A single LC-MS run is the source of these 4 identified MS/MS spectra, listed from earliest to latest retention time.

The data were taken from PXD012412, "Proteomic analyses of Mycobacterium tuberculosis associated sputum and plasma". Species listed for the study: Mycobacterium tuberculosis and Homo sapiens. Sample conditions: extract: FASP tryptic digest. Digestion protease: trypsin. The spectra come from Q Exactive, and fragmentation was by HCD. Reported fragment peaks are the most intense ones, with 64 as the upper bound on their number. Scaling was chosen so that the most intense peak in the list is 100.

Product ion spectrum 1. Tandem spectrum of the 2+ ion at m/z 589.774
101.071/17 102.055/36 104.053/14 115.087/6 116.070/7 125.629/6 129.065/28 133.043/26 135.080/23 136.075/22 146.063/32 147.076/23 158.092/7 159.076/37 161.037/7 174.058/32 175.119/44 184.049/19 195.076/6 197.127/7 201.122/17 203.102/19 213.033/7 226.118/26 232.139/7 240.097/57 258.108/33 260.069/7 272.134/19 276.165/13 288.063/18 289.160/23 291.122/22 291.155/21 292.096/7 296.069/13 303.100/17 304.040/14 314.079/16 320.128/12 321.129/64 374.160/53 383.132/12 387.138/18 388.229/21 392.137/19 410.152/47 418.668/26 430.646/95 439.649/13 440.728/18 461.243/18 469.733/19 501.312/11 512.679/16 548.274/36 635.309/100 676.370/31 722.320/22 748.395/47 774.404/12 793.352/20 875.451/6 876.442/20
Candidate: [+42.0106]-MEQLSSANTR, very strong, 99%
Mods: acetylation on the N-terminus; Elemental formula: C46H79N15O19S; Intensity explained: 29%; Protein's organism: Homo sapiens; Order not fixed by the main ion series: A7-N8
Ion assignments: y1 +R at 175.119; y2 +T at 276.165; y4 +AN at 461.243; y5 +S at 548.274; y6 +S at 635.309; y7 +L at 748.395; y8 +Q at 876.442; b1 +[+42.0106]-M at 174.058; b2 +E at 303.100; y1-NH3 at 158.092; a1 at 146.063; immonium Q at 101.071; immonium E at 102.055; immonium M at 104.053

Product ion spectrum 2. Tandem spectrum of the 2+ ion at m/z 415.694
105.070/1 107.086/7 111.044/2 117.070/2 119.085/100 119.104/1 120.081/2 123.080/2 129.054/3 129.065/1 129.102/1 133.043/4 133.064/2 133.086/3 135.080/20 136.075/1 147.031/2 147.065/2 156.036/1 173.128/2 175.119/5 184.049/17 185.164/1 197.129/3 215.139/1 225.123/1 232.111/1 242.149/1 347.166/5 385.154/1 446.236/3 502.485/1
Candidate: [-17.0265]-QIC[+57.0215]VGDR, strong, 90%
Mods: cyclisation to pyroglutamate on the N-terminus and carbamidomethylation on C3; Elemental formula: C33H55N11O12S; Intensity explained: 11%; Protein's organism: Homo sapiens; Order not fixed by the main ion series: Q1-I2, G5-D6
Ion assignments: y1 +R at 175.119; y3 +GD at 347.166; y4 +V at 446.236; b2 +[-17.0265]-QI at 225.123; b3 +C[+57.0215] at 385.154; a2 at 197.129; immonium C(cam) at 133.043

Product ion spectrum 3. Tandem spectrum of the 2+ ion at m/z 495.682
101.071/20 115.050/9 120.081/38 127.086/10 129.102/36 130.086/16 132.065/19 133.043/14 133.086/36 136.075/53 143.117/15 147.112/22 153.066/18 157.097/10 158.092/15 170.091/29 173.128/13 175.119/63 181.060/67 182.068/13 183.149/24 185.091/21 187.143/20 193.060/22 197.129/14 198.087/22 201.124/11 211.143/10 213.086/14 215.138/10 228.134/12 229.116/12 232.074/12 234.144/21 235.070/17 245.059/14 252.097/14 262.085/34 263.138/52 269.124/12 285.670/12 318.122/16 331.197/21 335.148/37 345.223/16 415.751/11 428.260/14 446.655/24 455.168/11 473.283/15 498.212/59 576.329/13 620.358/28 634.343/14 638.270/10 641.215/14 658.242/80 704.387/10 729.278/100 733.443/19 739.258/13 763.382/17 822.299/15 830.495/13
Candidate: NM[+15.9949]AC[+57.0215]YC[+57.0215]R, very strong, 99%
Mods: oxidation on M2, carbamidomethylation on C4 and carbamidomethylation on C6; Elemental formula: C37H59N13O13S3; Intensity explained: 36%; Protein's organism: Homo sapiens; Order not fixed by the main ion series: N1-M2
Ion assignments: y1 +R at 175.119; y2 +C[+57.0215] at 335.148; y3 +Y at 498.212; y4 +C[+57.0215] at 658.242; y5 +A at 729.278; b2 +NM[+15.9949] at 262.085; y1-NH3 at 158.092; y2-NH3 at 318.122; y4-NH3 at 641.215; b2-CH4SO at 198.087; b2-NH3 at 245.059; b3-CH4SO at 269.124; immonium C(cam) at 133.043; immonium Y at 136.075

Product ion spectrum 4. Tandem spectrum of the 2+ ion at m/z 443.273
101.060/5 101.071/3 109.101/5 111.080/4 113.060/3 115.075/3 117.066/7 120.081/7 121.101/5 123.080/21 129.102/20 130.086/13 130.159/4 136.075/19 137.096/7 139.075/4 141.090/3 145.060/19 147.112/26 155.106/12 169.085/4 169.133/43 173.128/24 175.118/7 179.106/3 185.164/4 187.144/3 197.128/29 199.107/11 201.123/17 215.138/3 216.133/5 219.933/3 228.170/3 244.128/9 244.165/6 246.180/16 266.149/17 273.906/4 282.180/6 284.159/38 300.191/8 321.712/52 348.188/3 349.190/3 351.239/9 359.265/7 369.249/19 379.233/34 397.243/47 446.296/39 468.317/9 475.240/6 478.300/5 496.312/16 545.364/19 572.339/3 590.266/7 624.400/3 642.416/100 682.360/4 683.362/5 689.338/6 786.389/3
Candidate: SGVPVSLVK, very strong, 99%
Mods: none; Elemental formula: C40H72N10O12; Intensity explained: 56%; Protein's organism: Homo sapiens; Order not fixed by the main ion series: S1-G2
Ion assignments: y1 +K at 147.112; y2 +V at 246.180; y3 +L at 359.265; y4 +S at 446.296; y5 +V at 545.364; y6 +P at 642.416; y6++ at 321.712; b2 +SG at 145.060; b3 +V at 244.128; y1-H2O at 129.102; y1-NH3 at 130.086; y2-H2O at 228.170; y4-NH3++ at 215.138; y6-H2O at 624.400; a2 at 117.066; a3 at 216.133; int(PVS-H2O) at 266.149; int(VSL-H2O) at 282.180; int(PVS) at 284.159; int(VSL) at 300.191; int(PVSL) at 397.243; int(PVSLV) at 496.312